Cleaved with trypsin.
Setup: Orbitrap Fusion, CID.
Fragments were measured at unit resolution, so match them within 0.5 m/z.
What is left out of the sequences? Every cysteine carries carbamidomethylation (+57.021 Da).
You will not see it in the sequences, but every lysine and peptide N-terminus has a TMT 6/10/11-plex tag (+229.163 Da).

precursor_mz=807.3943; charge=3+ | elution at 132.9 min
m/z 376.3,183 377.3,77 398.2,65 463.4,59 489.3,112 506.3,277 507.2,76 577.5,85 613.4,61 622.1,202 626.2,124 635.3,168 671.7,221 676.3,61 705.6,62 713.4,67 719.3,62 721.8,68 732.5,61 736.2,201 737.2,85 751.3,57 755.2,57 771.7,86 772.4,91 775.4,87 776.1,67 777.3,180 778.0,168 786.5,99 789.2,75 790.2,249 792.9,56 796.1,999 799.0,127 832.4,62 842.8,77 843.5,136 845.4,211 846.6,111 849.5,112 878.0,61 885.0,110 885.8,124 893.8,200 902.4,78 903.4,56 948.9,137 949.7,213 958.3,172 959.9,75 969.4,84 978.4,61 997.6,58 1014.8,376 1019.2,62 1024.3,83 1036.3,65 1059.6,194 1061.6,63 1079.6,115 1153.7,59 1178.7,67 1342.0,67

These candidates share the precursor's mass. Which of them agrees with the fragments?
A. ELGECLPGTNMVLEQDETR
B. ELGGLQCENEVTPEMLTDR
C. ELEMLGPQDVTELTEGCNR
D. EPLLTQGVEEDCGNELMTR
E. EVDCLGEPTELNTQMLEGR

C; ELEMLGPQDVTELTEGCNR. For the b and y ions, the match counts are 1 for A, 2 for B, 12 for C, 1 for D and 4 for E.

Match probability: 0.99
What each peak is: 506.3 = y4, 507.2 = y4 isotope, 622.1 = b9++, 635.3 = y5, 671.7 = b10++, 719.3 = y6-NH3, 721.8 = b11++, 732.5 = b4, 736.2 = y6, 737.2 = y6 isotope, 786.5 = b12++, 832.4 = y7-NH3, 845.4 = b5, 846.6 = b5 isotope, 849.5 = y7, 893.8 = b14++, 958.3 = b15++, 978.4 = y8, 1061.6 = y9-H2O, 1079.6 = y9, 1178.7 = y10